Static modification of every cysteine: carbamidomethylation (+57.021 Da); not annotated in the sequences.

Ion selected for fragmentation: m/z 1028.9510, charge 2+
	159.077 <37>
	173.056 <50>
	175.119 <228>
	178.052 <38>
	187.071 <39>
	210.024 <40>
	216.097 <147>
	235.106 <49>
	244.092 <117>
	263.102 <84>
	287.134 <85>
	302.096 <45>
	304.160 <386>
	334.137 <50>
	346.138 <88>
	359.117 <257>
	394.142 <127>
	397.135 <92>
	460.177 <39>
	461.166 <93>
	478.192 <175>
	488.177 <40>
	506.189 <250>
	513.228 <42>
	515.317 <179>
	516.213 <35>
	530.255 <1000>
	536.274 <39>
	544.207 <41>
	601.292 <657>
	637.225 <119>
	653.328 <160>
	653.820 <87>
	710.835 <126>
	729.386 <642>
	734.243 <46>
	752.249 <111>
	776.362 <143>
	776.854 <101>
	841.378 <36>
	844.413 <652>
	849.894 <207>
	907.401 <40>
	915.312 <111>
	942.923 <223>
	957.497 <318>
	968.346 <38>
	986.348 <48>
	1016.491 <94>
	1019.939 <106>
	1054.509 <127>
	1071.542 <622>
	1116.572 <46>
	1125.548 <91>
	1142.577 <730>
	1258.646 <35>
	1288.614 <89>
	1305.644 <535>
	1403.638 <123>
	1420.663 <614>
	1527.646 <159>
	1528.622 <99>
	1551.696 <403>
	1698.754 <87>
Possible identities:
- GDADFMDYANIDKAPEER (0.99)
Calculated monoisotopic mass: 2055.8844 Da; Error: +1.5 ppm; Explained intensity: 91%; Bond coverage: 15 of 17; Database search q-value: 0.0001; Stretches of unproven order: G1-D2, P15-E16
Ions assigned:
| m/z | ion |
|---|---|
| 530.26 | y4 |
| 1142.58 | y10 |
| 601.29 | y5 |
| 844.41 | y7 |
| 729.39 | y6 |
| 1071.54 | y9 |
| 1420.66 | y12 |
| 1305.64 | y11 |
| 1551.70 | y13 |
| 304.16 | y2 |
| 957.50 | y8 |
| 359.12 | b4 |
| 506.19 | b5 |
| 175.12 | y1 |
| 942.92 | y16^2+ |
| 849.89 | y14^2+ |
| 478.19 | a5 |
| 653.33 | y11^2+ |
| 1527.65 | b14 |
| 216.10 | a3 |
| 776.36 | y13^2+ |
| 394.14 | DFM internal |
| 1054.51 | y9-NH3 |
| 710.84 | y12^2+ |
| 1403.64 | y12-NH3 |
| 637.23 | b6 |
| 244.09 | b3 |
| 752.25 | b7 |
| 915.31 | b8 |
| 1019.94 | prec-H2O^2+ |
| 1125.55 | y10-NH3 |
| 1288.61 | y11-NH3 |
| 1698.75 | y14 |
| 287.13 | y2-NH3 |
| 263.10 | DF internal |
| 173.06 | b2 |
| 334.14 | ADF internal |
| 235.11 | YA internal |
| 986.35 | b9 |
| 734.24 | b7-H2O |
| 302.10 | DAD internal |
| 513.23 | y4-NH3 |
| 488.18 | b5-H2O |
| 907.40 | y15^2+ |
| 187.07 | DA internal |
| 536.27 | y9^2+ |
| 968.35 | b9-H2O |
| 159.08 | DA-CO internal |
| 841.38 | y14-NH3^2+ |

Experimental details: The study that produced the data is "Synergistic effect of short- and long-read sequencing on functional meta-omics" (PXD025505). Sample details: organism: human gut metagenome; material: feces; clinical group: healthy; extract: protein fraction from sequential DNA/RNA/protein extraction, in-gel tryptic digest. Digestion enzyme: trypsin. Mass spectrometer used: Q Exactive HF.